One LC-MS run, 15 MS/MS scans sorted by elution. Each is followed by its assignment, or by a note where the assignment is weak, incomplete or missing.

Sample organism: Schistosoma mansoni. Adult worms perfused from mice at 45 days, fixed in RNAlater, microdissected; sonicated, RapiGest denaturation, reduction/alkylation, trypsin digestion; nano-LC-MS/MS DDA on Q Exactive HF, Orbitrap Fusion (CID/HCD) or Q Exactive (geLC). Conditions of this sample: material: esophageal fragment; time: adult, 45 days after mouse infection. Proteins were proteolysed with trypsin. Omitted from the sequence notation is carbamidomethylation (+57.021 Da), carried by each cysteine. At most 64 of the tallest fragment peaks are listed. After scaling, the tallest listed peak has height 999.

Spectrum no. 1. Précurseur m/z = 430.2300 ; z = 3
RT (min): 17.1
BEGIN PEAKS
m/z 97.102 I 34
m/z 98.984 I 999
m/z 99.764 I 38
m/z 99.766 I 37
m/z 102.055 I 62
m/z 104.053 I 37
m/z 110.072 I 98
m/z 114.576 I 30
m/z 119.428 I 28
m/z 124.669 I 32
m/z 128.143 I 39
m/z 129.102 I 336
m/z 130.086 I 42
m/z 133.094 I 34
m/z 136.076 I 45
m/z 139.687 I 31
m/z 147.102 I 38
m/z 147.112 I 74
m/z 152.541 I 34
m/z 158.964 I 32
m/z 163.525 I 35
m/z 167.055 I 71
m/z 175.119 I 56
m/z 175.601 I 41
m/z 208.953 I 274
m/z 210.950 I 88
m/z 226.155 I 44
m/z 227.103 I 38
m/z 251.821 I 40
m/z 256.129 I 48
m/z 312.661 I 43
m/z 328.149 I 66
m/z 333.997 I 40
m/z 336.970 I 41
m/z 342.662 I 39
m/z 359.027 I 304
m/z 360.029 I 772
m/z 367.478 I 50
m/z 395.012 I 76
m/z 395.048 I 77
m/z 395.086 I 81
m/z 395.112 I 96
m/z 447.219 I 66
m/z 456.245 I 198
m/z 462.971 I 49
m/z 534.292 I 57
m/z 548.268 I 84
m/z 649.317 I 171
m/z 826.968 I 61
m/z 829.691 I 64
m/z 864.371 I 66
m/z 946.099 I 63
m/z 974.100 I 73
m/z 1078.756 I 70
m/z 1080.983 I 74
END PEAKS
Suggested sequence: KPETIATTNGEK
Reliability: 90%
Calculated mass: 1287.6670 Da; Observed mass: 1287.668 Da; Residues the ladder does not order: K1-P2, E3-T4, I5-A6, N9-E11
Explained peaks: Imm-E (102.06), y1-H2O (129.10), y1-NH3 (130.09), y1 (147.11), b2 (226.16), y4 (447.22), b4 (456.25), y5 (548.27), y6 (649.32)

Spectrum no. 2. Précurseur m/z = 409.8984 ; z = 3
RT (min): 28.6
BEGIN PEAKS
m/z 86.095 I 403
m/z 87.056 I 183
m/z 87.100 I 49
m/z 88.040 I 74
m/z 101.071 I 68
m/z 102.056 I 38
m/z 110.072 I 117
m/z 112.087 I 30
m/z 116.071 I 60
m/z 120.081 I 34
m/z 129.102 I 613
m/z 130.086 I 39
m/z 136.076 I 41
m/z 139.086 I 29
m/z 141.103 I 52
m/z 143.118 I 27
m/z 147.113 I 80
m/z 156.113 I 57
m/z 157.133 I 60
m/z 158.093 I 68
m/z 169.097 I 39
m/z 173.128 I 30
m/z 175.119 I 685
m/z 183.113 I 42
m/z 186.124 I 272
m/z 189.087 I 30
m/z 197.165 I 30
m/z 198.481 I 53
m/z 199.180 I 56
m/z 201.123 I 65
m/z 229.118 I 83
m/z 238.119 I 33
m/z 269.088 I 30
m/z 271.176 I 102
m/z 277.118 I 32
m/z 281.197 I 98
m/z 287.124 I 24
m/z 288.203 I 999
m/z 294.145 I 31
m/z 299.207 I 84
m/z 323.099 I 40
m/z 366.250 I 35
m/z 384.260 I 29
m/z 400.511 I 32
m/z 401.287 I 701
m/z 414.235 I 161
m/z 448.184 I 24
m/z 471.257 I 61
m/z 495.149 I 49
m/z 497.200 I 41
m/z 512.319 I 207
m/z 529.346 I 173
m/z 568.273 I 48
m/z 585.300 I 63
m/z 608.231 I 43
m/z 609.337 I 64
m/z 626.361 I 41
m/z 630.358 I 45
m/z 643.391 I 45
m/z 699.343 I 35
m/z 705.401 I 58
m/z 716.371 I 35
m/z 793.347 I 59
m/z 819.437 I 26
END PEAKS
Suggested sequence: GKLDGNNQLIR
Reliability: 99%
Calculated mass: 1226.6731 Da; Observed mass: 1226.673 Da; Residues the ladder does not order: G1-K2
Explained peaks: Imm-L/I (86.10), Imm-N (87.06), Imm-D (88.04), Imm-Q (101.07), Imm-R-NH3 (112.09), b3-H2O^2 (141.10), y1-NH3 (158.09), b2-NH3 (169.10), y1 (175.12), b2 (186.12), internal LD-CO (201.12), internal LD (229.12), y2-NH3 (271.18), b3-H2O (281.20), y2 (288.20), b3 (299.21), y3-NH3 (384.26), y3 (401.29), b4 (414.24), b5 (471.26), y4-NH3 (512.32), y4 (529.35), b6-NH3 (568.27), b6 (585.30), y5-NH3 (626.36), y5 (643.39), b7 (699.34)

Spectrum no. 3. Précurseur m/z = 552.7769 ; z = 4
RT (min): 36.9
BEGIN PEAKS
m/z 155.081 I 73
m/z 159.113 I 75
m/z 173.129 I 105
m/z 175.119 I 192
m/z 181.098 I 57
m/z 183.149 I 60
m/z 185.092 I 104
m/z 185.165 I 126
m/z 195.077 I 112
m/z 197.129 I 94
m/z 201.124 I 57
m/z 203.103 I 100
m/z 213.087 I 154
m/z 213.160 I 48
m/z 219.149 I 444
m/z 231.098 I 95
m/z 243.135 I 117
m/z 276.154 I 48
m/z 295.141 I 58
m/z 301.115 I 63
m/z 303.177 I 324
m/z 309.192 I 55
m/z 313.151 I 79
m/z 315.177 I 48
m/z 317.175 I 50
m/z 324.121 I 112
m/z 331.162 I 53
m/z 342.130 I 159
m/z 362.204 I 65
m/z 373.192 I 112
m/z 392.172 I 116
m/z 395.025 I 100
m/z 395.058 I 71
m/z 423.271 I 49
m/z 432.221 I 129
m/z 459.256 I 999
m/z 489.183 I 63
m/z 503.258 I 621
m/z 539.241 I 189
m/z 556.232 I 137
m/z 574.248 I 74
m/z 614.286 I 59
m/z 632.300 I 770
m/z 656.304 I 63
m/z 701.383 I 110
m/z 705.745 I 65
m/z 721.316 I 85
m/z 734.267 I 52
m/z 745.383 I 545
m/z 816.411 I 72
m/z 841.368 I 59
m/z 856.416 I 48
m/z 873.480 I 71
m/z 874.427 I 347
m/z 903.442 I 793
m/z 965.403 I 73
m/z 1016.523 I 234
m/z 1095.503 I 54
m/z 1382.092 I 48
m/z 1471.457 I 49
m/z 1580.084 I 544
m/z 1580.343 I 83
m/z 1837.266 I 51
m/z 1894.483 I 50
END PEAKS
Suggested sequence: VFGSDKGEPM[Oxidation]KISDIEPGGTK
Reliability: 90%
Calculated mass: 2207.0780 Da; Observed mass: 2207.078 Da; Residues the ladder does not order: V1-K11, I15-E16, G18-K21
Explained peaks: a2 (219.15), internal PGGT (313.15), internal SDK (331.16), y4 (362.20), internal PM[Oxidation]K (373.19), y5 (459.26), y7 (701.38), y8 (816.41), y9 (903.44), y10 (1016.52)

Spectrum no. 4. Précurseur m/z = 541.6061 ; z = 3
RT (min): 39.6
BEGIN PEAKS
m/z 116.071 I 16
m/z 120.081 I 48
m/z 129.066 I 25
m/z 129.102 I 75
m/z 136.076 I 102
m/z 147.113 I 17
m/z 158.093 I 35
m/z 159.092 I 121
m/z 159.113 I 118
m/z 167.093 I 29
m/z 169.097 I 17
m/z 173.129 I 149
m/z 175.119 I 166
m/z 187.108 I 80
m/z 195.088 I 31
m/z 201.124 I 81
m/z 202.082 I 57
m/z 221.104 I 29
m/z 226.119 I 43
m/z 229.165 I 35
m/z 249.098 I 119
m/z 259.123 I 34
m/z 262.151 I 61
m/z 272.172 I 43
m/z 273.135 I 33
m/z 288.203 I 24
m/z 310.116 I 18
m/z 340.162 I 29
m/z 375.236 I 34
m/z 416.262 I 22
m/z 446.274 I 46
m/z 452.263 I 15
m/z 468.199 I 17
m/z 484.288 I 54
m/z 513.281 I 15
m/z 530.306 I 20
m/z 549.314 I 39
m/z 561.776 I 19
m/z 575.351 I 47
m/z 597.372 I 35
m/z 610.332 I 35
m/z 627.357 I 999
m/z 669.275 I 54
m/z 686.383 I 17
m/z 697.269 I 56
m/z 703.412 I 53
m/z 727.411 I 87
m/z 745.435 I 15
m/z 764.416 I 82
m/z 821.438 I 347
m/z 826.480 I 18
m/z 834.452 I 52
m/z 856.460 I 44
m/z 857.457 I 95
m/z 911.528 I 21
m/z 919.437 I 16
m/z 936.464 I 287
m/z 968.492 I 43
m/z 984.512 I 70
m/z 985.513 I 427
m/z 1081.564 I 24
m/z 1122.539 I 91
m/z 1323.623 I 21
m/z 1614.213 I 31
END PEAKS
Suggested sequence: VSISNWDGHPNQLR
Reliability: 99%
Calculated mass: 1621.7961 Da; From protein: RRM domain-containing protein (A0A5K4EZF5); Location: 377-390; Organism: Schistosoma mansoni; Observed mass: 1621.796 Da; Residues the ladder does not order: V1-S2, S4-N5
Explained peaks: y1-NH3 (158.09), Imm-W (159.09), a2 (159.11), internal GH-CO (167.09), b2-H2O (169.10), internal SI-CO (173.13), y1 (175.12), b2 (187.11), internal GH (195.09), internal SI (201.12), internal SN (202.08), y2 (288.20), internal DGH (310.12), internal PNQ (340.16), y3 (416.26), y4-NH3 (513.28), y4 (530.31), y9^2 (561.78), y5-NH3 (610.33), y5 (627.36), y6 (764.42), y7 (821.44), y8-NH3 (919.44), y8 (936.46), y9 (1122.54), y11 (1323.62)

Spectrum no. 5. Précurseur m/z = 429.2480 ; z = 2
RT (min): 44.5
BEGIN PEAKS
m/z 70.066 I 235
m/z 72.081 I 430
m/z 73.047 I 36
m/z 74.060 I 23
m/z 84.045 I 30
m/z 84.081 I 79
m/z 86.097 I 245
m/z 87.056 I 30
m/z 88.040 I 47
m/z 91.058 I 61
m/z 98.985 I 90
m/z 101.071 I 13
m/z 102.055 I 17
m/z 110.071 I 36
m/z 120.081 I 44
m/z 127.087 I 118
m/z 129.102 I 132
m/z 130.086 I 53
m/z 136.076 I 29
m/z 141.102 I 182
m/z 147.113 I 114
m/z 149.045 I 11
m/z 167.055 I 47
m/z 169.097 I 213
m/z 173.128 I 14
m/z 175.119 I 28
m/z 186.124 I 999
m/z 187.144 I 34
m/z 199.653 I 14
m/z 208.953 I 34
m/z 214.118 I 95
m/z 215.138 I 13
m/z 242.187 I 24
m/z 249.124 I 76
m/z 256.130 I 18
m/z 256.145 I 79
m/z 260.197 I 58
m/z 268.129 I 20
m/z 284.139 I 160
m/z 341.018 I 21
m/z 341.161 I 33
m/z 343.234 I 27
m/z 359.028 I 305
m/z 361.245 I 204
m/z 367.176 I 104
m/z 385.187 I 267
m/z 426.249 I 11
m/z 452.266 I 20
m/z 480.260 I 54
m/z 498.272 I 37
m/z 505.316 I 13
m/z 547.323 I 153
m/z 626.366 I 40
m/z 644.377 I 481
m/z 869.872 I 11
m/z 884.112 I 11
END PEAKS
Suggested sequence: NVPWTLK
Reliability: 99%
Calculated mass: 856.4807 Da; From protein: Putative methionyl-tRNA synthetase (G4V705); Location: 274-280; Organism: Schistosoma mansoni; Observed mass: 856.481 Da; Residues the ladder does not order: N1-V2
Explained peaks: Imm-P (70.07), Imm-V (72.08), Imm-T (74.06), Imm-K-NH3 (84.08), Imm-L/I (86.10), a1 (87.06), y1-H2O (129.10), y1-NH3 (130.09), y1 (147.11), a2 (186.12), internal TL-CO (187.14), b2 (214.12), internal TL (215.14), y2-H2O (242.19), internal PW-CO (256.15), y2 (260.20), internal PW (284.14), y3-H2O (343.23), y3 (361.25), internal PWT-H2O (367.18), internal PWT (385.19), internal PWTL (498.27), y4 (547.32), y5-H2O (626.37), y5 (644.38)

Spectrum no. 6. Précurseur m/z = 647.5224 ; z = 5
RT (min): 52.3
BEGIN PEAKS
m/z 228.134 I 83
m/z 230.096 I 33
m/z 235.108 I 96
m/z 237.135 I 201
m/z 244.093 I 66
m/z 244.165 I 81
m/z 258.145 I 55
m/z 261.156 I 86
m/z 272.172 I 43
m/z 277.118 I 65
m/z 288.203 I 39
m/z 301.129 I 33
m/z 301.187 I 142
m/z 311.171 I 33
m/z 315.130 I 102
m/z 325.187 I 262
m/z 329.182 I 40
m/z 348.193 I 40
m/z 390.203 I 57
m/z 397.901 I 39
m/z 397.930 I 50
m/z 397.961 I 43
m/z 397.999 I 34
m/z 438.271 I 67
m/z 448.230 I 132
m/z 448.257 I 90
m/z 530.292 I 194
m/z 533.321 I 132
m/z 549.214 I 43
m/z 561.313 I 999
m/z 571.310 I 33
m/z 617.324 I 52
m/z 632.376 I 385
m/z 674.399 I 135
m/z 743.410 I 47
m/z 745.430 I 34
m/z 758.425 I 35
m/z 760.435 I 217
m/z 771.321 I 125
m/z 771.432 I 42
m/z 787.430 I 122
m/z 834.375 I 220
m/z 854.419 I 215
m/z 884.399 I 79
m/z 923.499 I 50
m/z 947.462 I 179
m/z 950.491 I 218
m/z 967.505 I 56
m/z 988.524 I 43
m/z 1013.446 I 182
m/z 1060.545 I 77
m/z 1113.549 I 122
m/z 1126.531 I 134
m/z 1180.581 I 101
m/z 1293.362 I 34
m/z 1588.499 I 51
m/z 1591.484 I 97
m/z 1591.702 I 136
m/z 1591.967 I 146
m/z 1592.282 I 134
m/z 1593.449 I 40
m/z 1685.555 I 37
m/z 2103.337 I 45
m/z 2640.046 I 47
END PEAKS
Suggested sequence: VHPNLIADQIEM[Oxidation]NHNQLHYYGLSPTANK
Reliability: 90%
Calculated mass: 3232.5724 Da; Observed mass: 3232.576 Da; Residues the ladder does not order: V1-H2, P3-N4, D8-Q9, I10-H18, G21-L22, P24-A26, N27-K28
Explained peaks: b2 (237.14), internal GLS (258.15), y2 (261.16), internal ADQ (315.13), internal PNL (325.19), internal PNLI (438.27), b4 (448.23), y5 (530.29), a5 (533.32), b5 (561.31), y6 (617.32), b6 (674.40), b7 (745.43), y8 (787.43), y9 (950.49), b9 (988.52), y10 (1113.55)

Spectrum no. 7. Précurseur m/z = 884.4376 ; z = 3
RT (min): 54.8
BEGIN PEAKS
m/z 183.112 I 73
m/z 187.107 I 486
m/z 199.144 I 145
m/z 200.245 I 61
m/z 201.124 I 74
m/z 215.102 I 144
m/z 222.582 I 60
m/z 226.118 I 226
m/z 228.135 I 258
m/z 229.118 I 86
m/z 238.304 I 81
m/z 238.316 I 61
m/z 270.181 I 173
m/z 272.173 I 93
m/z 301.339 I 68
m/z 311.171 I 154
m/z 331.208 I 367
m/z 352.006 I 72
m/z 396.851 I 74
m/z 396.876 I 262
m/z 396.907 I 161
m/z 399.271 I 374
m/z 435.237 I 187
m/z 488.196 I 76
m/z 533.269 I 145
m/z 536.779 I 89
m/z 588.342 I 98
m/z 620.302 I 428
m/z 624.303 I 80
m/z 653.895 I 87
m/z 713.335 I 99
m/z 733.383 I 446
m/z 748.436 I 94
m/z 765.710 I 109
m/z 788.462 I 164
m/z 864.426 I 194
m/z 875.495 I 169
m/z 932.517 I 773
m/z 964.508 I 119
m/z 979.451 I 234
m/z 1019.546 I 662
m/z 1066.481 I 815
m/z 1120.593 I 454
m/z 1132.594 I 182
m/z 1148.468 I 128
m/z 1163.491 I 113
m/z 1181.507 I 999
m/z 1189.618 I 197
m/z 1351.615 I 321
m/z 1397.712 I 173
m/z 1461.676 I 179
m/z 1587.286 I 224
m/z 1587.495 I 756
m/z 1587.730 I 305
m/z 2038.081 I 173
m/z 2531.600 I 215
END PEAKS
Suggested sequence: VVAFSQYPQYSCTTSGSSLNTVVR
Reliability: 90%
Calculated mass: 2650.2697 Da; Observed mass: 2650.291 Da; Residues the ladder does not order: F4-T13, S18-L19, N20-R24
Explained peaks: b2 (199.14), b3 (270.18), y5 (588.34), y7 (788.46), y8 (875.50), y9 (932.52), y10 (1019.55), y11 (1120.59)

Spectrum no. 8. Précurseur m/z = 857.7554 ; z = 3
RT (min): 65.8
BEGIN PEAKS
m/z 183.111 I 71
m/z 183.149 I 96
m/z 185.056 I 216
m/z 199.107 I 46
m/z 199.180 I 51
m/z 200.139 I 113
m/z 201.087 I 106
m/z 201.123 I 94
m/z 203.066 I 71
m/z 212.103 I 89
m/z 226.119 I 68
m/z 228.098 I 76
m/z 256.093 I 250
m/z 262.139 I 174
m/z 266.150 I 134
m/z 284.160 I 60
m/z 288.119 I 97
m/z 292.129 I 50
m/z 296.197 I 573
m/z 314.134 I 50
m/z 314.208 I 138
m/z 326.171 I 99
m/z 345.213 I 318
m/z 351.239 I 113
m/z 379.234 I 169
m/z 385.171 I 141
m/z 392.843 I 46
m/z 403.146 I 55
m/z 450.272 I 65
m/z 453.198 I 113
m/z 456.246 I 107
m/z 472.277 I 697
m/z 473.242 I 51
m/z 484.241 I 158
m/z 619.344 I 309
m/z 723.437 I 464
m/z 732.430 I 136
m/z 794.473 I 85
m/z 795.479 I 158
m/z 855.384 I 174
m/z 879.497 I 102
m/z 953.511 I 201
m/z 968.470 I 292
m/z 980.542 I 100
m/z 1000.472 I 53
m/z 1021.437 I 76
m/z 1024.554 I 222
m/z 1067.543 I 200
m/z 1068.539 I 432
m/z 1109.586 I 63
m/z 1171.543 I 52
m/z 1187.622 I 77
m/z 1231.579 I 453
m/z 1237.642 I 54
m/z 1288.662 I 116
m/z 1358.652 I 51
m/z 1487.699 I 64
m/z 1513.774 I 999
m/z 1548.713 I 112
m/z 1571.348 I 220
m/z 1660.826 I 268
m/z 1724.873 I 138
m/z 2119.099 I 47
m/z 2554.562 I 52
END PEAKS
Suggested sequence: DSAESSAAKPNLYQETFIFPLDK
Reliability: 99%
Calculated mass: 2570.2540 Da; From protein: Actin-related protein 10, arp10 (G4V8Q5); Location: 229-251; Organism: Schistosoma mansoni; Observed mass: 2570.244 Da; Residues the ladder does not order: D1-S2, A3-E4, S5-K9, P10-N11, P20-L21, D22-K23
Explained peaks: b2-H2O (185.06), b2 (203.07), b3-H2O (256.09), y2 (262.14), internal SAE (288.12), internal PLD (326.17), b4 (403.15), y4 (472.28), internal FPLD (473.24), y5 (619.34), y6 (732.43), y7 (879.50), y16-H2O^2 (953.51), y8 (980.54), y9 (1109.59), b12 (1171.54), y10 (1237.64), y12 (1513.77), y14 (1724.87)
Looks chimeric with: RPEEDLDIVYSTELIAPPAIPTK, charge 3, m/z 856.46; its peaks: y3 (345.21), y7 (723.44), y8 (794.47), b7 (855.38), b8 (968.47)

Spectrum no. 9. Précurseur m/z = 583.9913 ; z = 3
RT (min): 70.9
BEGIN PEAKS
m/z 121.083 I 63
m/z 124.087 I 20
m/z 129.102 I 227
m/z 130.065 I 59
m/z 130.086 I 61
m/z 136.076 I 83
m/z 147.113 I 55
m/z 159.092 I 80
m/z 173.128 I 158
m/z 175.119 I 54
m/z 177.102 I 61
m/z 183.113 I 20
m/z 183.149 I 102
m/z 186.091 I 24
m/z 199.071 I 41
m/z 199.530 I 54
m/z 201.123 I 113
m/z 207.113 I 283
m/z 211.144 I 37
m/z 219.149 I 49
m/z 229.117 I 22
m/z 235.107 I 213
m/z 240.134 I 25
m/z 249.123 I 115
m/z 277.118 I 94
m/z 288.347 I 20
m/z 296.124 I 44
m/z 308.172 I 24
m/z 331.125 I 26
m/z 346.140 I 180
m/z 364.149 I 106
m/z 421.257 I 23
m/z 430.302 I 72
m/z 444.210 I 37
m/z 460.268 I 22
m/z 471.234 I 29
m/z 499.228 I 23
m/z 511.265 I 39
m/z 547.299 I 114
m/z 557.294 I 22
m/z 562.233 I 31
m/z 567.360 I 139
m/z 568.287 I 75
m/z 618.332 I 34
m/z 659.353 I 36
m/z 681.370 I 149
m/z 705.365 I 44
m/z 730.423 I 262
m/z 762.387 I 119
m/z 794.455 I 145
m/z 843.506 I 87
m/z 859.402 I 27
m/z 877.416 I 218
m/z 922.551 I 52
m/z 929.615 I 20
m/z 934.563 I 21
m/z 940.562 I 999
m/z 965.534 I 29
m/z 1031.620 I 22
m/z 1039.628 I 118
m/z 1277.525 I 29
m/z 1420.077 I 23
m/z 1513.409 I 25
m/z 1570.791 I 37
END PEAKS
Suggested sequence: ISFESFVPIYHGLLK
Reliability: 99%
Calculated mass: 1748.9501 Da; From protein: Essential myosin light chain (Q26572); Location: 61-75; Organism: Schistosoma mansoni; Observed mass: 1748.952 Da; Residues the ladder does not order: I1-S2, F3-F6, G12-L14
Explained peaks: y1-H2O (129.10), y1-NH3 (130.09), Imm-Y (136.08), y1 (147.11), a2 (173.13), b2-H2O (183.11), b2 (201.12), internal HGL (308.17), internal SFE-H2O (346.14), internal SFE (364.15), internal HGLL (421.26), y4 (430.30), internal IYHG (471.23), internal PIYH (511.27), y5 (567.36), internal PIYHG (568.29), internal PIYHGL (681.37), y6 (730.42), y7 (843.51), y8 (940.56), y9 (1039.63)

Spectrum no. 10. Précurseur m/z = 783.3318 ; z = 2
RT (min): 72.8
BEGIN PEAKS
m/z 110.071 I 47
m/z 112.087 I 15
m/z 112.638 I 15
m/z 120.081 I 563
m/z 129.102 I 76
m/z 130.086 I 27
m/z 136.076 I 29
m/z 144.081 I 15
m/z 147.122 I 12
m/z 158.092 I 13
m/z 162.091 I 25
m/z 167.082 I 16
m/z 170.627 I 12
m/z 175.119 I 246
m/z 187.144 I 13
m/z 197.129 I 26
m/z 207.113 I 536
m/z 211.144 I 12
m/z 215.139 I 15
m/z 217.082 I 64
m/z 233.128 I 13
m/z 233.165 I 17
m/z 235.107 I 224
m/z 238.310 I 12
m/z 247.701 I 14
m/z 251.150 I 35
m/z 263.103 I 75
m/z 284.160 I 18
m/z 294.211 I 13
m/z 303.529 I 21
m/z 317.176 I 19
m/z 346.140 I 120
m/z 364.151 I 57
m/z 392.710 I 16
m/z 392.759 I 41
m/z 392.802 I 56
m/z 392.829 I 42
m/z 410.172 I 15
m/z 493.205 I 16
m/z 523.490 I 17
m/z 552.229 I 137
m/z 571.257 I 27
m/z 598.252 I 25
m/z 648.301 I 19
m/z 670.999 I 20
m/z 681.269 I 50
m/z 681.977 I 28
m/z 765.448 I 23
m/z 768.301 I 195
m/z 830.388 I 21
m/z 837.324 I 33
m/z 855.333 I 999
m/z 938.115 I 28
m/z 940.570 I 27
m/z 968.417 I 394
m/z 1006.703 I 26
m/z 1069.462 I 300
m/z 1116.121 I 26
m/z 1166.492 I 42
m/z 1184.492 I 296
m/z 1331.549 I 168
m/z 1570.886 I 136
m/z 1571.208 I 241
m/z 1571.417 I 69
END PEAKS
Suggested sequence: SFFDTISSEMMDR
Reliability: 99%
Calculated mass: 1564.6538 Da; From protein: FFD domain-containing protein (A0A5K4F8M9); Location: 374-386; Organism: Schistosoma mansoni; Observed mass: 1564.649 Da; Residues the ladder does not order: S1-F2, M10-D12
Explained peaks: Imm-R-NH3 (112.09), Imm-F (120.08), y1-NH3 (158.09), y1 (175.12), internal TI-CO (187.14), internal TI-H2O (197.13), a2 (207.11), internal TI (215.14), internal DT (217.08), b2 (235.11), internal FD (263.10), internal FDT-H2O (346.14), internal FDT (364.15), internal FFD (410.17), y4 (552.23), b5 (598.25), y5 (681.27), y6 (768.30), y7-H2O (837.32), y7 (855.33), y8 (968.42), y9 (1069.46), y10 (1184.49), y11 (1331.55)

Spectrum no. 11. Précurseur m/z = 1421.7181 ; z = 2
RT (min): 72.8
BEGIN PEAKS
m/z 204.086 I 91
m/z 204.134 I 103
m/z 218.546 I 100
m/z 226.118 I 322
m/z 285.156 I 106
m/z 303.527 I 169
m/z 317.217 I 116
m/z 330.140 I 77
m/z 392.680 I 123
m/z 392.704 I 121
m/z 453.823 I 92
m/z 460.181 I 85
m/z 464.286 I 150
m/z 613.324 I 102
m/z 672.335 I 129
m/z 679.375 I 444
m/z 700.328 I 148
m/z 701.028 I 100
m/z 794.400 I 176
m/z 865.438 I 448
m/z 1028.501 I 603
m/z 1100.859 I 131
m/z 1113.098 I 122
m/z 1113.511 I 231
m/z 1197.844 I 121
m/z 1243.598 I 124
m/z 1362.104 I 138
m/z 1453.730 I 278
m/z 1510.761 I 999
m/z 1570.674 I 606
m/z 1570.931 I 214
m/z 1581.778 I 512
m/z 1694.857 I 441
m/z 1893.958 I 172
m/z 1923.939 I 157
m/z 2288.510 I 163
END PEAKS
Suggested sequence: ATAVNNTEFSILAGPTNIYADNTFIGK
Reliability: 90%
Calculated mass: 2841.4185 Da; Observed mass: 2841.422 Da; Residues the ladder does not order: A1-T7, E8-I11, P15-I18, N22-T23, G26-K27
Explained peaks: y2 (204.13), b3-H2O (226.12), internal AVN (285.16), y3 (317.22), internal NNT (330.14), y4 (464.29), b7 (672.34), y6 (679.38), y7 (794.40), y8 (865.44), y9 (1028.50), y13 (1453.73), y14 (1510.76), y15 (1581.78), y16 (1694.86)

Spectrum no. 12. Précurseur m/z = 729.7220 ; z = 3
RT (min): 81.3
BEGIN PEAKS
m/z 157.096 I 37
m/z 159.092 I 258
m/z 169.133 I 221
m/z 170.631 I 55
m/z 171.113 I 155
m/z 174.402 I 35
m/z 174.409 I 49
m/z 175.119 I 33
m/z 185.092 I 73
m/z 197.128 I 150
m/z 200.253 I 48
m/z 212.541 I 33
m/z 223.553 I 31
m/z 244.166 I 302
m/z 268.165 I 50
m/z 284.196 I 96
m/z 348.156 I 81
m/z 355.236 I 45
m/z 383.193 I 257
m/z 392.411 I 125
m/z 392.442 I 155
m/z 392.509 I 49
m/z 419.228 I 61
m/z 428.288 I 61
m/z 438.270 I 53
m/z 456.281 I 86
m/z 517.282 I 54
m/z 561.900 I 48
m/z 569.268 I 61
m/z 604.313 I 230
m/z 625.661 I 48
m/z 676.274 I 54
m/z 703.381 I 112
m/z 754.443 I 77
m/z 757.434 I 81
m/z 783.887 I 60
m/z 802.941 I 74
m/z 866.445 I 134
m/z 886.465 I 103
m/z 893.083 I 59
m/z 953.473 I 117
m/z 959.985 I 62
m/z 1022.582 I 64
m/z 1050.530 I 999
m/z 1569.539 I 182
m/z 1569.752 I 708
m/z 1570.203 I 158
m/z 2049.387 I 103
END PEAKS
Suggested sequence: GILATPVADWLPSYVSCLPK
Reliability: 99%
Calculated mass: 2186.1446 Da; From protein: 3'(2'),5'-bisphosphate nucleotidase 1 (G4V7H0); Location: 296-315; Organism: Schistosoma mansoni; Observed mass: 2186.144 Da; Residues the ladder does not order: G1-I2, P6-L11, C17-L18, P19-K20
Explained peaks: internal PS-CO (157.10), Imm-W (159.09), internal PV-CO (169.13), b2 (171.11), internal PS (185.09), internal PV (197.13), y2 (244.17), internal PVA (268.17), b3 (284.20), internal PSY (348.16), b4 (355.24), internal PVAD (383.19), a5 (428.29), b5-H2O (438.27), b5 (456.28), y4 (517.28), y5 (604.31), y6 (703.38), y7 (866.45), y8 (953.47), y9 (1050.53)

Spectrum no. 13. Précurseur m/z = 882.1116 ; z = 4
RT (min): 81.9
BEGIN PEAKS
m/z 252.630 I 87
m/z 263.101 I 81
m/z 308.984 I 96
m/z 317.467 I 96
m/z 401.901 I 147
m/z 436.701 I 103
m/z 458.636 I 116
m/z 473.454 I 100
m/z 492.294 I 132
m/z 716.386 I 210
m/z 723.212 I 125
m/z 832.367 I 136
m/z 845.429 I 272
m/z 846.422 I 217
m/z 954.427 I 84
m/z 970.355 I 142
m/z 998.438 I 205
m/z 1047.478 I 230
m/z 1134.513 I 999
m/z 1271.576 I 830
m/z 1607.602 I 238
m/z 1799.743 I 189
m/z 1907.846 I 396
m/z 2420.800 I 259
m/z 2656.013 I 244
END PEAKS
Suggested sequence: GLFDDDDGDDDGFFSPFGGMFHSSDESHGFIR
Reliability: 90%
Calculated mass: 3524.4164 Da; From protein: DnaJ homolog subfamily B member 9 (G4VEK3); Location: 136-167; Organism: Schistosoma mansoni; Observed mass: 3524.417 Da; Residues the ladder does not order: G1-S15, P16-F17, G18-F21, S24-D25, S27-H28, G29-R32
Explained peaks: internal FD (263.10), y4 (492.29), y6 (716.39), y15^2 (832.37), y7 (845.43), y17^2 (954.43), y9 (1047.48), y10 (1134.51), y11 (1271.58), y17 (1907.85)

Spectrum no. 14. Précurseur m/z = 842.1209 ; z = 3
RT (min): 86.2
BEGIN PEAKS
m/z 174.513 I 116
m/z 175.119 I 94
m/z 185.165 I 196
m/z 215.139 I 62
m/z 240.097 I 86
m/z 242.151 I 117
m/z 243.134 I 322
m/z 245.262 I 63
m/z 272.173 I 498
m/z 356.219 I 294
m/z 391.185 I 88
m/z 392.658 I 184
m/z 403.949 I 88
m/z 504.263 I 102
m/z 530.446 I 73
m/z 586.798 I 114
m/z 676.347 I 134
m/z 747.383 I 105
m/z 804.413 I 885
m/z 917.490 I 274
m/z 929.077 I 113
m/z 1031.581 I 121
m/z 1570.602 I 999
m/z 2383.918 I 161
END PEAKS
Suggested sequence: LELVANEIEQNLQLLGATAIEDK
Reliability: 90%
Calculated mass: 2523.3432 Da; Observed mass: 2523.341 Da; Residues the ladder does not order: L1-E2, V4-L14, T18-A19, E21-K23
Explained peaks: a2 (215.14), internal LQ (242.15), b2 (243.13), b3 (356.22), y3 (391.19), y4 (504.26), y6 (676.35), y7 (747.38), y8 (804.41), y9 (917.49)

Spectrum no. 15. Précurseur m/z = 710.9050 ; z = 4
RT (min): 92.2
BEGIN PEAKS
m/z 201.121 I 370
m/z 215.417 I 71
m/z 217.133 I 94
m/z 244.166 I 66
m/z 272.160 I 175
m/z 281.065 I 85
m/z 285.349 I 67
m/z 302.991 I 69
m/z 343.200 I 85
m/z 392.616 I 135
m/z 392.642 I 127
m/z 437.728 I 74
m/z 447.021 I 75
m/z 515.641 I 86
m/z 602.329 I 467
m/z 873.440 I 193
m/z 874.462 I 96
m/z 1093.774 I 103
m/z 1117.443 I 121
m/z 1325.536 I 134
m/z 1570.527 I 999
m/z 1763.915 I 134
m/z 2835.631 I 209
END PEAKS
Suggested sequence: SIAAPFTQKLIESVKQILVGDPFNPK
Reliability: 60%
Close rivals: another sequence or form (confidence 40%)
Observed mass: 2839.591 Da
Explained peaks: b2 (201.12), y2 (244.17), b3 (272.16), b4 (343.20), y5 (602.33), y8 (873.44)